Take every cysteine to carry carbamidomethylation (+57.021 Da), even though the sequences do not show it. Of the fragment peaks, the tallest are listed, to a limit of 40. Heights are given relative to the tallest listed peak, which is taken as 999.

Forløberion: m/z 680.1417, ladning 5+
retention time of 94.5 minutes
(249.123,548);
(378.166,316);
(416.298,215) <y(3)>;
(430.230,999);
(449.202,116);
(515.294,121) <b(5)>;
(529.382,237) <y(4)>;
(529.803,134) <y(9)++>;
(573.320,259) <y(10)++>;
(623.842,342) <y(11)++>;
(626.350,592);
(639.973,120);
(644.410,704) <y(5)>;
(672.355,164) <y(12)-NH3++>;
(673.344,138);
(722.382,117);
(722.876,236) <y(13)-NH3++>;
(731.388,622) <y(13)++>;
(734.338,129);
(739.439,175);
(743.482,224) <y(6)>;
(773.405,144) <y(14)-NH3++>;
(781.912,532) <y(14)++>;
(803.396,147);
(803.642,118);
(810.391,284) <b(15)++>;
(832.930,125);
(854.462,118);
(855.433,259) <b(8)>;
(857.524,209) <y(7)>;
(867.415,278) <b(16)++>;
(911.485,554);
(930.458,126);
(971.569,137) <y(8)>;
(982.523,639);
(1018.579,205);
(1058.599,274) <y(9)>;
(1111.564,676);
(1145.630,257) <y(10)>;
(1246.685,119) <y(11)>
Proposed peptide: VATSRPQDNKSFSSNNTTTNTSSNNVDILKR 99%
PTMs: none
Calculated monoisotopic mass: 3395.6666 Da
Precursor mass error: +1.6 ppm
Bond coverage: 15 of 30
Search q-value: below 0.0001

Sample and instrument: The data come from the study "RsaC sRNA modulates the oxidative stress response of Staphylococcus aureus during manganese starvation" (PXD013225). Sample source (organism): Staphylococcus aureus. Experimental condition: material: cytoplasmic proteins; method: label-free nanoLC-MS/MS. Protease for the digest: trypsin.